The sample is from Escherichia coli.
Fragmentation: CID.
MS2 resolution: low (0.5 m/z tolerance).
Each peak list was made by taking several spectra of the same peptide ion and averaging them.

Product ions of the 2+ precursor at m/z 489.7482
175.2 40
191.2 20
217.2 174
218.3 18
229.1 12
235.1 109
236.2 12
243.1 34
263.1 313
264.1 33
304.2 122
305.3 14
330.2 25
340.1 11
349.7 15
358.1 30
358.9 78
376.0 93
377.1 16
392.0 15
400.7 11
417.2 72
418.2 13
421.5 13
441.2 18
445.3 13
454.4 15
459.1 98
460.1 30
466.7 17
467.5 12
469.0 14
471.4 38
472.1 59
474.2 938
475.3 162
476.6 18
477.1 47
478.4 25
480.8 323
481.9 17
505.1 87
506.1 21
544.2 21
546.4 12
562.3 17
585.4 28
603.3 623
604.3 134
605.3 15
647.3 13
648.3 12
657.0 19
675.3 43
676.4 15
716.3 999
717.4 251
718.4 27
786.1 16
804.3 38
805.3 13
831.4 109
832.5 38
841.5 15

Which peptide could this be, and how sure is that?
FDLEGLER (prob. 0.99)

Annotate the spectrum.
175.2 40 y1
191.2 20 ?
217.2 174 ?
218.3 18 ?
229.1 12 ?
235.1 109 a2
236.2 12 ?
243.1 34 ?
263.1 313 b2
264.1 33 ?
304.2 122 y2
305.3 14 ?
330.2 25 ?
340.1 11 ?
349.7 15 ?
358.1 30 b3-H2O
358.9 78 y6²⁺
376.0 93 b3
377.1 16 b3 isotope
392.0 15 ?
400.7 11 ?
417.2 72 y3
418.2 13 y3 isotope
421.5 13 ?
441.2 18 ?
445.3 13 ?
454.4 15 ?
459.1 98 ?
460.1 30 ?
466.7 17 ?
467.5 12 ?
469.0 14 ?
471.4 38 ?
472.1 59 ?
474.2 938 y4
475.3 162 y4 isotope
476.6 18 ?
477.1 47 a4
478.4 25 ?
480.8 323 precursor-H2O²⁺
481.9 17 ?
505.1 87 b4
506.1 21 b4 isotope
544.2 21 b5-H2O
546.4 12 ?
562.3 17 ?
585.4 28 y5-H2O
603.3 623 y5
604.3 134 y5 isotope
605.3 15 ?
647.3 13 ?
648.3 12 ?
657.0 19 ?
675.3 43 b6
676.4 15 b6 isotope
716.3 999 y6
717.4 251 y6 isotope
718.4 27 ?
786.1 16 ?
804.3 38 b7
805.3 13 b7 isotope
831.4 109 y7
832.5 38 y7 isotope
841.5 15 ?

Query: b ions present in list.
b2, b3, b4, b6 and b7.

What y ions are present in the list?
y1, y2, y3, y4, y5, y6 and y7.

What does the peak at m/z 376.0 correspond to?
Ion b3 is the peak at m/z 376.0: the first 3 residues (FDL), charge 1+.